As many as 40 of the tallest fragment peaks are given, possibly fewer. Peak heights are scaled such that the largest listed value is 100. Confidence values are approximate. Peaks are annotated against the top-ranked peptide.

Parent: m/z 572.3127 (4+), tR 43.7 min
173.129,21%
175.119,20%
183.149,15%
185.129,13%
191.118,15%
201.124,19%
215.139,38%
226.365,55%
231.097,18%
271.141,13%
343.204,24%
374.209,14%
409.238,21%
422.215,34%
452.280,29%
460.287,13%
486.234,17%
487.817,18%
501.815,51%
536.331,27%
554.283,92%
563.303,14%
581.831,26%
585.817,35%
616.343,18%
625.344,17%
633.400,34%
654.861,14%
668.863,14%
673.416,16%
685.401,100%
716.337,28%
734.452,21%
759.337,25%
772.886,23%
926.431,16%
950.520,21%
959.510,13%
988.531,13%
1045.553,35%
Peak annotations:
  633.400 y5
  734.452 y6
  950.520 y8
  452.280 b8(2+)
  501.815 b9(2+)
  581.831 b10(2+)
  625.344 b11(2+)
  668.863 b12(2+)
  554.283 y10-NH3(2+)
  616.343 b11-H2O(2+)
  374.209 PYL internal
Peptide: RPRPPVLSVC(+57.02)SSSETPYLLK
P(correct): 90%
Lower-ranked matches: none in contention
Modified residues: carbamidomethylation on C10
Molecular formula: C101H168N28O30S
Monoisotopic mass: 2285.2202 Da
Precursor error: +0.7 ppm
Share of listed intensity explained: 32%
Taxon: Homo sapiens
Order not fixed by the main ion series: R1-S8, S13-E14, P16-K20

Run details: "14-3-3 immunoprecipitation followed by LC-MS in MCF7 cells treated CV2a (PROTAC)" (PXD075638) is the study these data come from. Taxon: Homo sapiens. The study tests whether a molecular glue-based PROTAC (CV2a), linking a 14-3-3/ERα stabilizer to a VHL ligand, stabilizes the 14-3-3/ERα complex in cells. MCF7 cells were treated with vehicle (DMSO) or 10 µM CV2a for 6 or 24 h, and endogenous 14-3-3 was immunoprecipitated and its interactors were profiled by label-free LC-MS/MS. Recorded for this sample: strain: MCF7; material: cells; extract: pan-14-3-3 immunoprecipitation. Proteins were proteolysed with trypsin. Instrument: Orbitrap Exploris 480, HCD.